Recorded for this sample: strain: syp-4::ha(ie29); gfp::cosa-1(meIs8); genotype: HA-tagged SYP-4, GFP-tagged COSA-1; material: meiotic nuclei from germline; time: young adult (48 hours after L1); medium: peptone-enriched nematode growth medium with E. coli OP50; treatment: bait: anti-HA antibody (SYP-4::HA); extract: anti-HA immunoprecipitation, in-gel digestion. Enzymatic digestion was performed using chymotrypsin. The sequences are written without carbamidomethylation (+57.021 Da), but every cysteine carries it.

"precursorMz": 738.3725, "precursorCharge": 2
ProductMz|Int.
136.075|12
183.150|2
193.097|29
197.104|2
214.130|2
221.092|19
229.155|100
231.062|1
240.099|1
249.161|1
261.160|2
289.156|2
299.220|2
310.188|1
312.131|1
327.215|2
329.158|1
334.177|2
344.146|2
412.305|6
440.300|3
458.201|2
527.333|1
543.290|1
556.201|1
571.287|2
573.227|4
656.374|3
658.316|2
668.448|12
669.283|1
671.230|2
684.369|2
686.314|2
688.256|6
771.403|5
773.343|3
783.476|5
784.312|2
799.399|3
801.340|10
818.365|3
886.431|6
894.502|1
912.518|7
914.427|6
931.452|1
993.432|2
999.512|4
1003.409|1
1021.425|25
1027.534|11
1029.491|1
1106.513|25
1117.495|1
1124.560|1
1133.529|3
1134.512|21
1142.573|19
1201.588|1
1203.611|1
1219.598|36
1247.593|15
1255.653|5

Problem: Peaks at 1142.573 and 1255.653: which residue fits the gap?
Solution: The distance between the peaks is 113.080, which fits the residue mass of leucine or isoleucine (L/I), 113.084.

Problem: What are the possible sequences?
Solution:
1. GYLDDEDGRLIPL - 0.99

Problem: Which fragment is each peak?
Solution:
229.155	y(2)
1219.598	a(11)
193.097	a(2)
1021.425	b(9)
1106.513	a(10)
1134.512	b(10)
1142.573	y(10)
221.092	b(2)
1247.593	b(11)
136.075	imm. Y
668.448	y(6)
912.518	y(8)
1255.653	y(11)
783.476	y(7)
440.300	internal GRLI
327.215	internal GRL
334.177	b(3)
344.146	internal LDD
458.201	internal EDGR
993.432	a(9)
214.130	internal GR
1124.560	y(10)-H2O
1003.409	b(9)-H2O
894.502	y(8)-H2O
329.158	internal DGR
231.062	internal DD

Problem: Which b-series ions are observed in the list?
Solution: b2, b3, b9, b10 and b11.

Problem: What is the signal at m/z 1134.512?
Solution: m/z 1134.512 is due to b(10), that is, the first 10 residues (GYLDDEDGRL), charge 1+.

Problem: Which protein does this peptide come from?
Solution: Protein isy-1 (isy-1, Q20716), residues 163 to 175.